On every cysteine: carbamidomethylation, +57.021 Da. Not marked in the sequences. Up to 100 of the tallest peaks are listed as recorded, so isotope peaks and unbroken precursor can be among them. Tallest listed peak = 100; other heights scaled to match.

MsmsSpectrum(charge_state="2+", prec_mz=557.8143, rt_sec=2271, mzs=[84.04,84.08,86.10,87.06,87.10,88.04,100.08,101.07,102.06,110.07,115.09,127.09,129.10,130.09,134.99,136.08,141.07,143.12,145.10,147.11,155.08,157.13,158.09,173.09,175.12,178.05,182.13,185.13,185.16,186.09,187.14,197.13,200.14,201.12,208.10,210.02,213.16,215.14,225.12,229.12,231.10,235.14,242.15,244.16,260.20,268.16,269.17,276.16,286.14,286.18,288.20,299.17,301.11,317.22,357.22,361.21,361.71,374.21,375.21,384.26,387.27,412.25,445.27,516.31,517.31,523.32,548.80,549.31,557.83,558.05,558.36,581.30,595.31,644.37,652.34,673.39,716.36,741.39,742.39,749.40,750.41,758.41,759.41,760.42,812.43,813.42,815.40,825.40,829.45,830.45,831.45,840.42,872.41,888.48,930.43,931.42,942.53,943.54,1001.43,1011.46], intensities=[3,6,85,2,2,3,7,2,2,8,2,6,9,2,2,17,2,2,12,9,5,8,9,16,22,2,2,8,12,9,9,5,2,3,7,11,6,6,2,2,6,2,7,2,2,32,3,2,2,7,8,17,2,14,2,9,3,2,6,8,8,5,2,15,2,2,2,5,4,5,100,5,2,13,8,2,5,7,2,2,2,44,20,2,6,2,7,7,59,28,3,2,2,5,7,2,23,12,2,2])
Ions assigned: 84.04 imm(E-H2O), 86.10 imm(L/I), 87.06 imm(N), 87.10 imm(L/I) isotope, 101.07 imm(Q), 102.06 imm(E), 145.10 a2, 155.08 b2-H2O, 157.13 internal LA-CO, 158.09 y1-NH3, 173.09 b2, 175.12 y1, 185.13 internal LA, 185.16 internal VI-CO, 186.09 internal AN, 187.14 internal TL-CO, 197.13 internal TL-H2O, 201.12 internal EV-CO, 213.16 internal VI, 215.14 internal TL, 229.12 internal EV, 268.16 b3-H2O, 269.17 b3-H2O isotope, 286.18 b3, 288.20 y2, 299.17 internal LAN, 357.22 b4, 387.27 y3, 516.31 y4, 517.31 y4 isotope, 549.31 parent-NH3++, 581.30 b6-H2O, 644.37 y5, 741.39 y6-NH3, 742.39 y6-NH3 isotope, 758.41 y6, 759.41 y6 isotope, 760.42 y6 2nd isotope, 812.43 y7-NH3, 813.42 y7-NH3 isotope, 829.45 y7, 830.45 y7 isotope, 831.45 y7 2nd isotope, 942.53 y8, 943.54 y8 isotope
Putative IDs:
1) ATLANQEVIR: very strong
Modified residues: none | Molecular formula: C47H83N15O16 | Calculated monoisotopic mass: 1113.6142 Da | Mass error: -0.2 ppm | Bonds covered: 8 of 9 | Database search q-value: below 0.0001 | Protein match: DNA ligase (ligA, A0A9R0U8J4) | Protein's organism: Amycolatopsis mediterranei | Observed mass: 1113.614 Da | Residues the ladder does not order: A1-T2

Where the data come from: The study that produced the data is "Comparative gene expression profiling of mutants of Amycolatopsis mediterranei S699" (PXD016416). The origin of the sample is Amycolatopsis mediterranei S699. Peptides were produced with trypsin as the protease. Instrument of acquisition: Q Exactive.